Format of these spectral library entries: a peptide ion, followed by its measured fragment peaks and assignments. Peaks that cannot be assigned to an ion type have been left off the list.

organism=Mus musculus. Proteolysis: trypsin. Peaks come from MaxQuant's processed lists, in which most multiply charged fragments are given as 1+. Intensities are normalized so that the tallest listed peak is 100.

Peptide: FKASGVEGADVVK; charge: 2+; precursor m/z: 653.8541
120.081 18 immonium F
129.102 100 y1-H2O
130.086 8 y1-NH3
147.112 20 y1
246.181 5 y2
276.171 16 b2
315.164 5 internal ASGV
345.249 4 y3
347.208 9 b3
460.274 3 y4
481.732 3 b10++
588.329 8 y6
717.364 10 y7
873.470 10 y9
960.500 21 y10
962.447 5 b10
1013.512 5 y11-H2O
1031.536 56 y11
1061.522 4 b11
1159.625 16 y12
Chance of being right: 0.99